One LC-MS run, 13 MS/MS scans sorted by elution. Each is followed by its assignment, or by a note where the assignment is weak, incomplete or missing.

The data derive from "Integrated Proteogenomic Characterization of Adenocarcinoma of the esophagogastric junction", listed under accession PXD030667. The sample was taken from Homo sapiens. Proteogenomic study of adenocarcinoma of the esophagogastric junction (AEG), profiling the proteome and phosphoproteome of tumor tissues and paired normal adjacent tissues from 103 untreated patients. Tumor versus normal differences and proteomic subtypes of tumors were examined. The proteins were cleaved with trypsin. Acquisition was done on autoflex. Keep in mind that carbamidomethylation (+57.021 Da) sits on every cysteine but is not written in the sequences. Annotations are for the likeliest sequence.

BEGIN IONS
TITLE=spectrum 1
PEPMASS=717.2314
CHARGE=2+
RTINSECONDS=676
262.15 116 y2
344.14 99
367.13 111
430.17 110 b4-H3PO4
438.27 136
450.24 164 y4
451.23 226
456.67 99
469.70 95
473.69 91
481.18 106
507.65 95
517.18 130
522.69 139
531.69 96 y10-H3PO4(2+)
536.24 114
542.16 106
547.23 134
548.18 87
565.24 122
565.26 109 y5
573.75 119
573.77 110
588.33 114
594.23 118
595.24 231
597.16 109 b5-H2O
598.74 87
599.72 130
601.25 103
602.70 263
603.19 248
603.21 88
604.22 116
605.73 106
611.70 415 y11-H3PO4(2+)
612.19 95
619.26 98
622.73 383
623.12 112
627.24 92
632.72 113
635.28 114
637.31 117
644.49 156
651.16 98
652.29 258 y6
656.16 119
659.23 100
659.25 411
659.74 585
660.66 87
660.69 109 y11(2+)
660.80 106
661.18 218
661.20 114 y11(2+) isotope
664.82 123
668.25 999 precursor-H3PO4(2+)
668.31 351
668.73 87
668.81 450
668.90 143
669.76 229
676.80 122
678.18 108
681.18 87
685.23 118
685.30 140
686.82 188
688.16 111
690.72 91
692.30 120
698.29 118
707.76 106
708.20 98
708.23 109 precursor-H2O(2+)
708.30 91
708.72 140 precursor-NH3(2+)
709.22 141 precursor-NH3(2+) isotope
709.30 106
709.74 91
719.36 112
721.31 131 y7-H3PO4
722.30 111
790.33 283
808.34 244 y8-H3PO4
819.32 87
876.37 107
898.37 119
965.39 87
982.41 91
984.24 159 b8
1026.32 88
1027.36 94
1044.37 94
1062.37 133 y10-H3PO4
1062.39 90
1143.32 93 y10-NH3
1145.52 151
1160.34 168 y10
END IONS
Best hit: LCSS(+79.97)SS(+79.97)SDTSSR (0.45) / LCS(+79.97)SSS(+79.97)SDTSSR (0.30) / LCSS(+79.97)S(+79.97)SSDTSSR (0.15) / LCS(+79.97)SS(+79.97)SSDTSSR (0.05)

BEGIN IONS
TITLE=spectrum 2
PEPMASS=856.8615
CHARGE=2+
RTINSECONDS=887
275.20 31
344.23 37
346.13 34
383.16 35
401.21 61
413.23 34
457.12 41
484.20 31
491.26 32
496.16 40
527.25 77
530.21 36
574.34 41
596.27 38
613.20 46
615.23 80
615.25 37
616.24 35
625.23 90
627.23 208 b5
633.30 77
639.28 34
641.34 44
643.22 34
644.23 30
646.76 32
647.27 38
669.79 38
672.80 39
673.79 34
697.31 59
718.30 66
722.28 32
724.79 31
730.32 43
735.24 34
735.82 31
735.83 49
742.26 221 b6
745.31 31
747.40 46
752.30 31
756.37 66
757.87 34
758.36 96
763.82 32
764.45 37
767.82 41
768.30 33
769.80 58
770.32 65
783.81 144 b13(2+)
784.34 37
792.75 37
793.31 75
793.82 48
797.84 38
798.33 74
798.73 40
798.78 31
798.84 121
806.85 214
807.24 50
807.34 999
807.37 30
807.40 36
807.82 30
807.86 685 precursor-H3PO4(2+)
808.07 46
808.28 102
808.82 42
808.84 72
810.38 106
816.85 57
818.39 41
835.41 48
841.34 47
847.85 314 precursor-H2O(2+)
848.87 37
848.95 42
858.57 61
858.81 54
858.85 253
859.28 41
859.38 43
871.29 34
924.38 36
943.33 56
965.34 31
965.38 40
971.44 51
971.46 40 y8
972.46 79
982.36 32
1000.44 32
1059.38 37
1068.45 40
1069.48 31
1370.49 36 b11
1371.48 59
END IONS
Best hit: (-17.03)-QRDEDDEAY(+79.97)GKPVK (0.90)

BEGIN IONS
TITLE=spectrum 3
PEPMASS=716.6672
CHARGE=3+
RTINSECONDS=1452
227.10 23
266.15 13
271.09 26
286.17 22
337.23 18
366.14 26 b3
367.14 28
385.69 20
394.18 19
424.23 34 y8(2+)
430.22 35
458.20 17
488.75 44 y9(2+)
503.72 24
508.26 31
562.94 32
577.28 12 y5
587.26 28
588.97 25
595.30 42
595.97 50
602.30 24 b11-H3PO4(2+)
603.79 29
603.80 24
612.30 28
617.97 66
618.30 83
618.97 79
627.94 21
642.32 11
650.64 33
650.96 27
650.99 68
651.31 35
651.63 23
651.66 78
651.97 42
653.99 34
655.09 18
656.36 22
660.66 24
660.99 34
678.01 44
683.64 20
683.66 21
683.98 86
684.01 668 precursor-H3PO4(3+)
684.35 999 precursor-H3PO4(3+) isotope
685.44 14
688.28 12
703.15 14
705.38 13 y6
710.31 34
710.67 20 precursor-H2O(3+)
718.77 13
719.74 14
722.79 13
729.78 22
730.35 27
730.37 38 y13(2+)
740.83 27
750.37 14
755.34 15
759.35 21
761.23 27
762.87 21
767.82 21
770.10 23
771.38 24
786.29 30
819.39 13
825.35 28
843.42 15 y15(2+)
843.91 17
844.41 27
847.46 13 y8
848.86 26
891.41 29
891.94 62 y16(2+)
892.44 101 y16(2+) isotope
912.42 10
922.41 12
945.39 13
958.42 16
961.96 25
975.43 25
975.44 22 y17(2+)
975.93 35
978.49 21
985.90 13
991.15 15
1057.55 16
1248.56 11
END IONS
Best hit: VVS(+79.97)PPEPEKEEAAKEEATK (0.90)

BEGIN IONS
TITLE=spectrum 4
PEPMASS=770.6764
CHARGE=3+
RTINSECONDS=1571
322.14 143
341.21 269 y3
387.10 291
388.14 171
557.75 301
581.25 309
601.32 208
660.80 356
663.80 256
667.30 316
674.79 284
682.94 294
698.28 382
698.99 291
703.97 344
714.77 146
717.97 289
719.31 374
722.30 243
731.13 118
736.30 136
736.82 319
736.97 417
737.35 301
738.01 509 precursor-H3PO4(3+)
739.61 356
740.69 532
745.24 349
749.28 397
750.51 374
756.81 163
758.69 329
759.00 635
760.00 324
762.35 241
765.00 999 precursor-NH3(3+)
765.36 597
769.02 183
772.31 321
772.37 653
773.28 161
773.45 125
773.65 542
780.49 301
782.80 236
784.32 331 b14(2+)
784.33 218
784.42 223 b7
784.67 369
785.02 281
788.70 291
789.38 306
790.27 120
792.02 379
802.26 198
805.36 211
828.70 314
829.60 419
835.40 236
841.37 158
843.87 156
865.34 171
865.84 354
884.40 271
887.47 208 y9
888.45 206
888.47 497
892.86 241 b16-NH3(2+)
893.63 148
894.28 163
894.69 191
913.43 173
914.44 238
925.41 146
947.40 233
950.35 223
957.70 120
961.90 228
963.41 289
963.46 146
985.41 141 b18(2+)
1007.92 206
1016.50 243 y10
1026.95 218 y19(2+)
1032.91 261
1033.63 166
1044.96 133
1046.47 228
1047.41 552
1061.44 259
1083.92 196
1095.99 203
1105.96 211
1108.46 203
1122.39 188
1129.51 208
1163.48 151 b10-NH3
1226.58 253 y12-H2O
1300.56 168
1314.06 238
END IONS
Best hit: EKPKVSDS(+79.97)DNNEGSSFPAPPK (0.55) / EKPKVS(+79.97)DSDNNEGSSFPAPPK (0.25)

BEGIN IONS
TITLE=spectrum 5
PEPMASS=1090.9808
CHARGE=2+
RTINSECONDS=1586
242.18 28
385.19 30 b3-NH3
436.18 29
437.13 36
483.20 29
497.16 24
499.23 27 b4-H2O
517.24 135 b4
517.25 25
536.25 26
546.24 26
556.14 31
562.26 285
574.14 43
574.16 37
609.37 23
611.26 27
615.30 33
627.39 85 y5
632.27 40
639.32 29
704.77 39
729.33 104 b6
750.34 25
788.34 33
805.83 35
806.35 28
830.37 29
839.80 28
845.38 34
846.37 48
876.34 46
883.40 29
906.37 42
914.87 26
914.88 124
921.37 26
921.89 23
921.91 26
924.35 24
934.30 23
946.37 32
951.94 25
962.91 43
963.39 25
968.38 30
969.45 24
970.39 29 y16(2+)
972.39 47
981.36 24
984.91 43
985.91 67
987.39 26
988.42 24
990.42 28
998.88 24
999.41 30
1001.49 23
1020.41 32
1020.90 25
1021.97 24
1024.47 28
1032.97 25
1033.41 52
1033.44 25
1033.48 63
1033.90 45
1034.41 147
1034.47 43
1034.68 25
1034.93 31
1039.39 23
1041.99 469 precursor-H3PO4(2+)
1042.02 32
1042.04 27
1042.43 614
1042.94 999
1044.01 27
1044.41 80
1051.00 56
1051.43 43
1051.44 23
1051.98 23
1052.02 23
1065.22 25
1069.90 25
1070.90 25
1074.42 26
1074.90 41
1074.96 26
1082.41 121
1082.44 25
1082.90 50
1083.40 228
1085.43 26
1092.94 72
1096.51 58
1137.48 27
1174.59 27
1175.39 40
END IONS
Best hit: KLCDPDGLS(+79.97)DEEDQKPVR (0.60)

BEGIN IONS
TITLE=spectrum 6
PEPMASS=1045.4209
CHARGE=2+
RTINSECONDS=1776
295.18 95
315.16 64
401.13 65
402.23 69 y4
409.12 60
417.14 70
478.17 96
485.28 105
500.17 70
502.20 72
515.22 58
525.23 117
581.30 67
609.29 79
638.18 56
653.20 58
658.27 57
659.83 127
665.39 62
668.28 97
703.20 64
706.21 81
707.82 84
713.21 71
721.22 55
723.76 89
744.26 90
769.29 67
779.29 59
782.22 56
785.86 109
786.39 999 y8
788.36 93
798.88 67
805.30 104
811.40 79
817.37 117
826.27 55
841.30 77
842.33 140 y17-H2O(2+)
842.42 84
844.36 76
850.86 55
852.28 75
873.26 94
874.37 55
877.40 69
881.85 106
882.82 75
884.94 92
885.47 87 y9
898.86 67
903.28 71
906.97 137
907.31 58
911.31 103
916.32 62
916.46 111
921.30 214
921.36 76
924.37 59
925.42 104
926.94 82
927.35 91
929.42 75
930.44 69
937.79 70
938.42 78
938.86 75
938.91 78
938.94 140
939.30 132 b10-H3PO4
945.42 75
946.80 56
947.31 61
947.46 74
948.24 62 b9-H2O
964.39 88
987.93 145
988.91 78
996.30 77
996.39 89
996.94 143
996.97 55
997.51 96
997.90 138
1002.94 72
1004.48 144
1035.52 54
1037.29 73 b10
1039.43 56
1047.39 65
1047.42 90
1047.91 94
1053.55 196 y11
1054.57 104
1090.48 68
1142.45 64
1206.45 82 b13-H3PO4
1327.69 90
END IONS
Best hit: AETSEGS(+79.97)GS(+79.97)APAVPEASASPK (0.20) / AETS(+79.97)EGS(+79.97)GSAPAVPEASASPK (0.15) / AETS(+79.97)EGSGS(+79.97)APAVPEASASPK (0.15) / AET(+79.97)SEGSGS(+79.97)APAVPEASASPK (0.05)

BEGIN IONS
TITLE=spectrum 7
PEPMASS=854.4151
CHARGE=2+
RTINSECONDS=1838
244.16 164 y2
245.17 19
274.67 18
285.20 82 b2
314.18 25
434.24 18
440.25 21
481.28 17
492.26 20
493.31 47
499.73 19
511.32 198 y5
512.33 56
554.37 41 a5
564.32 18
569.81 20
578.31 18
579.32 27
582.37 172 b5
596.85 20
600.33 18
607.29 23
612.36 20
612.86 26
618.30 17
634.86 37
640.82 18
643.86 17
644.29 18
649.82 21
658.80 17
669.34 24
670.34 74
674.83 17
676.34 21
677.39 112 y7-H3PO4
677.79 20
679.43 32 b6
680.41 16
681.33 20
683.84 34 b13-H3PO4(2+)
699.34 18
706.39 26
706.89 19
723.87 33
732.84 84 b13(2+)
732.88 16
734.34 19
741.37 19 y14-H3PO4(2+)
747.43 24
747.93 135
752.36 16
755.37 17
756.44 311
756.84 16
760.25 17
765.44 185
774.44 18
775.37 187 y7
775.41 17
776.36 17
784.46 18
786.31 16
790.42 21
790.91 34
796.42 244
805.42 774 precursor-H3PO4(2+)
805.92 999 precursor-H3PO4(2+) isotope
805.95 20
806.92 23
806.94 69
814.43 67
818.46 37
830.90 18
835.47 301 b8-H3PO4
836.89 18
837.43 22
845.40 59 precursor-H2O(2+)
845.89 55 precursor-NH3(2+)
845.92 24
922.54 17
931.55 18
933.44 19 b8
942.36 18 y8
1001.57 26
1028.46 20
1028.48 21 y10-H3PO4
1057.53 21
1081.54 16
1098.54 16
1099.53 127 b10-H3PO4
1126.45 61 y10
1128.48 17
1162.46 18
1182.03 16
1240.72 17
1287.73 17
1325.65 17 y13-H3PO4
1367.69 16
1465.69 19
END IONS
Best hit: KRPSLPSS(+79.97)PS(+79.97)PGLPK (0.90) / KRPSLPS(+79.97)SPS(+79.97)PGLPK (0.10)

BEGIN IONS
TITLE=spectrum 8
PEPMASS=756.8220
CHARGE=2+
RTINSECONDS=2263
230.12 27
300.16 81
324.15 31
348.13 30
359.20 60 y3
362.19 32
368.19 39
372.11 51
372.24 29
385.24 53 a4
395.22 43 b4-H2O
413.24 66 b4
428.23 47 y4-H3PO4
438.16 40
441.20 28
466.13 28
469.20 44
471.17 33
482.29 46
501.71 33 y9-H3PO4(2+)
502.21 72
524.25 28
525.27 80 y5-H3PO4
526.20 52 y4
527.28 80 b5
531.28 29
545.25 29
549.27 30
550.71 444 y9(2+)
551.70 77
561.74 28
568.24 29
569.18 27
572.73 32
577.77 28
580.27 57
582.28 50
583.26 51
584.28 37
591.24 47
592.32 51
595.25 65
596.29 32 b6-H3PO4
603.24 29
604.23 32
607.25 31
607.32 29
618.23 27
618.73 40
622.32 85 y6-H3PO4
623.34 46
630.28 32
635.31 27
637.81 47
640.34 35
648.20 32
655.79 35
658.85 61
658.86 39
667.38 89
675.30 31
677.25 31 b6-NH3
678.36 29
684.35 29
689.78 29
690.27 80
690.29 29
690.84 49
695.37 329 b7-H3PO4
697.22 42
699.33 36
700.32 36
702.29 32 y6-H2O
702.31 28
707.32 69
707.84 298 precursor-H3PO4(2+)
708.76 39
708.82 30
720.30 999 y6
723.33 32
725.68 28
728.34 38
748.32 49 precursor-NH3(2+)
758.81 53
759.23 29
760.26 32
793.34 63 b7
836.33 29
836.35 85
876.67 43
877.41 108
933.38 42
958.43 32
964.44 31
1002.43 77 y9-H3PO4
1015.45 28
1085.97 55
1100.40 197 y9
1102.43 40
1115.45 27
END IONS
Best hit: LLGENS(+79.97)VPPS(+79.97)PSR (0.85)

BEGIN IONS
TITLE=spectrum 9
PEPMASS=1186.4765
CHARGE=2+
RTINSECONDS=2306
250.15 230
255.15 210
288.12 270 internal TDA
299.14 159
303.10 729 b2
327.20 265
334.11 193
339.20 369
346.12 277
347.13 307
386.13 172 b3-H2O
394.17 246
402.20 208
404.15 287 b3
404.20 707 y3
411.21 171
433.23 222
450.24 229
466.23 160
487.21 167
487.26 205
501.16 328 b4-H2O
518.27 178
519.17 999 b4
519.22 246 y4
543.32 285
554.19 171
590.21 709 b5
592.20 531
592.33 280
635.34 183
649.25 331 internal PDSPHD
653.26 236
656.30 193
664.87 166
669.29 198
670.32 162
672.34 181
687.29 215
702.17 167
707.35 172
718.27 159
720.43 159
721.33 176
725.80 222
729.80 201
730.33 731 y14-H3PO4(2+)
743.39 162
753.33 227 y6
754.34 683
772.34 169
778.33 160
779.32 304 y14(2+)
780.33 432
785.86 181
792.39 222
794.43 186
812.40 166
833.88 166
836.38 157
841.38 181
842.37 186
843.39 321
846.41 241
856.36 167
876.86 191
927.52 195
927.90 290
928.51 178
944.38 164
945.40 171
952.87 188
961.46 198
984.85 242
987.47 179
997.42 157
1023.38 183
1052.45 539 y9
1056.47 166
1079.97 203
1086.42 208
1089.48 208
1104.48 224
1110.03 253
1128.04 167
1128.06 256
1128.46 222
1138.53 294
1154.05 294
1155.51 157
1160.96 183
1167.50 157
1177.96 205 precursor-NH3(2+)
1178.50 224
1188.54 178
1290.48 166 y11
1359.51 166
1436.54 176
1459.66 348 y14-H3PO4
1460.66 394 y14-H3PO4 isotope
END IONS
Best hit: (+42.01)-METDAPQPGLAS(+79.97)PDSPHDPCK (0.95)

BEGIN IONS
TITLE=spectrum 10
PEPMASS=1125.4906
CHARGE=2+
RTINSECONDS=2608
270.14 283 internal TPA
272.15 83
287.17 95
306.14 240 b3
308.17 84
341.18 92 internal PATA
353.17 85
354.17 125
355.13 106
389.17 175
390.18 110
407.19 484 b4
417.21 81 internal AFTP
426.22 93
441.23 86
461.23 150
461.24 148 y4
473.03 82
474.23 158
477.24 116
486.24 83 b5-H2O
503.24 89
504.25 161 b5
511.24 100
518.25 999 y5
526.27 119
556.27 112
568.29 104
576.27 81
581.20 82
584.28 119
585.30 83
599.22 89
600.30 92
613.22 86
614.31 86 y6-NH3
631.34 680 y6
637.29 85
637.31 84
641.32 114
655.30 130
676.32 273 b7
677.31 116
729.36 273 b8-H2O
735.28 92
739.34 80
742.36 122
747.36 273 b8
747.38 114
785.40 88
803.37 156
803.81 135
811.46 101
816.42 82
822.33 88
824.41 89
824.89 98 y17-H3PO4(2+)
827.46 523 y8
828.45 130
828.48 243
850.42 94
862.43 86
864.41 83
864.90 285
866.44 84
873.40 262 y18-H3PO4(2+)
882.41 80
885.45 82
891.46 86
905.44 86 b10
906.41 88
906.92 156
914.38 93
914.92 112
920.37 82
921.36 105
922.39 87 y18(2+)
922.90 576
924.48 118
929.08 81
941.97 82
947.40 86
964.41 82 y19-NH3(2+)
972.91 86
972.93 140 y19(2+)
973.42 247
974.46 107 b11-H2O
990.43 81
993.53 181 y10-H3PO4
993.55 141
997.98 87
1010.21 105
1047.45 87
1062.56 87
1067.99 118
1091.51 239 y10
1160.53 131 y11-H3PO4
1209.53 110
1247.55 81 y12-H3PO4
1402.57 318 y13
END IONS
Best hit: SAFTPATATGSS(+79.97)PS(+79.97)PVLGQGEK (0.95)

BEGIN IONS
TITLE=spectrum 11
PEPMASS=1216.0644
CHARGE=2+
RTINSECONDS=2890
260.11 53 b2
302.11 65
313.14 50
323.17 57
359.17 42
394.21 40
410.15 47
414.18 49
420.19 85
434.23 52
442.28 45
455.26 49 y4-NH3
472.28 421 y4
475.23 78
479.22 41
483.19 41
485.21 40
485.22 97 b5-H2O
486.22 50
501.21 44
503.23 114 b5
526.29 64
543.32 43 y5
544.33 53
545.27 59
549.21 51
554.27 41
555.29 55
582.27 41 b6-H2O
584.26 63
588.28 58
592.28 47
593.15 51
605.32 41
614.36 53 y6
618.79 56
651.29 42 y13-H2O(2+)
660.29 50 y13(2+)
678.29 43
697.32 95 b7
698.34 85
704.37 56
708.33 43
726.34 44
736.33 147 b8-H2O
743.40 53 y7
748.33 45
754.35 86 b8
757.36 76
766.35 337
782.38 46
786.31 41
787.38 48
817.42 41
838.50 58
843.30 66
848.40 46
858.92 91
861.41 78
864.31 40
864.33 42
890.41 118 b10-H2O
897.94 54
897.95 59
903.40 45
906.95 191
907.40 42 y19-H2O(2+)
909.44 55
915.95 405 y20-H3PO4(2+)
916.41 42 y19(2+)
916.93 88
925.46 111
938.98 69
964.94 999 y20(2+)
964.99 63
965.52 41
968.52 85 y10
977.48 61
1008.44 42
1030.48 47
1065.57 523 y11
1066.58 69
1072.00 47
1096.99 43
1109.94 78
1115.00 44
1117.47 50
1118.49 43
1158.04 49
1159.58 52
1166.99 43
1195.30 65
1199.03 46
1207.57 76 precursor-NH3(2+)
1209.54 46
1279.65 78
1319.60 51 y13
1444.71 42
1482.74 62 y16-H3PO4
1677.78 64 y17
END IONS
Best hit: VCVGSPPGPGFGSS(+79.97)PPGAEAAPSLR (0.80) / VCVGSPPGPGFGS(+79.97)SPPGAEAAPSLR (0.15)

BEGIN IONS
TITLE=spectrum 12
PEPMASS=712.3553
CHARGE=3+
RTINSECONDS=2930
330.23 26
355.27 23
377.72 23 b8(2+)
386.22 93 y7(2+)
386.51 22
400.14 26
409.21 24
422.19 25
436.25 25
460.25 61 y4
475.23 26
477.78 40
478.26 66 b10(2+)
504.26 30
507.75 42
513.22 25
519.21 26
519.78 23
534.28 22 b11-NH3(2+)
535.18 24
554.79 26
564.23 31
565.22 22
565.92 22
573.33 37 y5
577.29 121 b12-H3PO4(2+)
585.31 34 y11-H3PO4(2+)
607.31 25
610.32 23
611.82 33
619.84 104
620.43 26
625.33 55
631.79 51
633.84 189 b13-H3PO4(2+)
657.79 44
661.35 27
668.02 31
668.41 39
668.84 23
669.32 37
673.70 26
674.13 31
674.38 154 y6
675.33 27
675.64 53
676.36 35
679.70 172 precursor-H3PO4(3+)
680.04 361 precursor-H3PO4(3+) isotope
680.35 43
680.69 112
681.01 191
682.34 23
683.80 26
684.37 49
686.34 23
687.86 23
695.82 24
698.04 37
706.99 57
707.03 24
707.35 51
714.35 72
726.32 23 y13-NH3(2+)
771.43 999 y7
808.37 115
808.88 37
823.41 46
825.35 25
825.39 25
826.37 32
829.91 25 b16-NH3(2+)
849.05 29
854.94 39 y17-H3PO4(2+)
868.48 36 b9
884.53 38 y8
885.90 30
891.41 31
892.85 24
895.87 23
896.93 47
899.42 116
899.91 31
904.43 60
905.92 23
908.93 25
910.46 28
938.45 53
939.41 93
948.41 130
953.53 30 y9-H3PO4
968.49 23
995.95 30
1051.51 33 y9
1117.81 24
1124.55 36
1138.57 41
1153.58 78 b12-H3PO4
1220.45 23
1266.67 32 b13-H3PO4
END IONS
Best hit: SLKPGALSNSES(+79.97)IPTIDGLR (0.90) / SLKPGALSNS(+79.97)ESIPTIDGLR (0.10)

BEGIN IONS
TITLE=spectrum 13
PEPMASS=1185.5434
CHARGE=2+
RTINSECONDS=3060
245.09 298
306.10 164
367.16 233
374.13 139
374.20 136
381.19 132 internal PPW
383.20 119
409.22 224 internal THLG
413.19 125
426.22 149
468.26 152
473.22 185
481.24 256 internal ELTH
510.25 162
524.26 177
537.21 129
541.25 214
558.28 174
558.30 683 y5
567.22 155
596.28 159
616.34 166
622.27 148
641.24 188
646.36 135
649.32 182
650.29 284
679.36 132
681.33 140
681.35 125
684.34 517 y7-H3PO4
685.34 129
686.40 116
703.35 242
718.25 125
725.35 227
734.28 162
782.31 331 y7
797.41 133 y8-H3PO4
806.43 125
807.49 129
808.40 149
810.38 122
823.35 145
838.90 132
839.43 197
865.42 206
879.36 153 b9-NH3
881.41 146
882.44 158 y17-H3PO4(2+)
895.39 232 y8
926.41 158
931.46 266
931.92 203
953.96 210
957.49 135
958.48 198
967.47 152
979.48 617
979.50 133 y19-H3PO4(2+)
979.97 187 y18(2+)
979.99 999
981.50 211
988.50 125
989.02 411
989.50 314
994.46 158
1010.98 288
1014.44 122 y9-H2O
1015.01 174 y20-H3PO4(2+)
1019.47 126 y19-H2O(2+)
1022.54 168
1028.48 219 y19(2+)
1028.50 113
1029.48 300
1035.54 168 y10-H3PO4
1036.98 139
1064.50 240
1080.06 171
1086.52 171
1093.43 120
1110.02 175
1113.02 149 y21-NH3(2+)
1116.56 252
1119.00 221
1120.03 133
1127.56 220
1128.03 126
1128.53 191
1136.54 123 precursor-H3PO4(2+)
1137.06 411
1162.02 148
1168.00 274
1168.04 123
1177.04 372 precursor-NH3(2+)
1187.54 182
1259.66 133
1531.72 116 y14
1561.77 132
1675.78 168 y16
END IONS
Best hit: QDAPPWGSGVELTHLGS(+79.97)PSAQR (0.90)